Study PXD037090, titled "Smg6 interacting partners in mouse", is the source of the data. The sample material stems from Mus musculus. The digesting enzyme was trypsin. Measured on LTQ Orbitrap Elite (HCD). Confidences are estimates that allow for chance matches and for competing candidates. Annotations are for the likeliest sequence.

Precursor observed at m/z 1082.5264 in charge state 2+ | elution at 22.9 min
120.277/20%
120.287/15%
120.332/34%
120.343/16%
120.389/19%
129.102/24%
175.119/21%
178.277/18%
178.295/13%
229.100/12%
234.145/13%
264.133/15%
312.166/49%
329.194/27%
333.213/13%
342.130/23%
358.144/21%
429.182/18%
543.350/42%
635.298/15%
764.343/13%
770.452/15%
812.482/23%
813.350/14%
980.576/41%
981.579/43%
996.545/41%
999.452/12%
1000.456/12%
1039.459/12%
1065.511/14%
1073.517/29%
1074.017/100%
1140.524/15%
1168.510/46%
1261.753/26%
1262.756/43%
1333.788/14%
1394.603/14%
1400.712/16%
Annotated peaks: 175.119: y1 +R | 329.194: y3 +PG | 770.452: y8 | 996.545: y10 +PE | 1400.712: y14 | 635.298: b5 | 764.343: b6 +E | 1039.459: b9 +FGA | 1168.510: b10 +E | 1394.603: b12 +PE | 312.166: y3-NH3 | 1073.517: p-H2O++ | 1074.017: p-NH3++
Candidate: RAFMEEFGAEPELAVSAPGR
Confidence in the match: probable
Mods: none | Calculated monoisotopic mass: 2163.0419 Da | Mass error: -1.7 ppm | Intensity explained: 41% | Bonds covered: 7 of 19 | Source protein: Galactokinase (Galk1, Q9R0N0) | Taxon: Mus musculus | Residues whose order the peaks leave open: R1-E5, F7-A9, P11-E12, L13-A17, P18-G19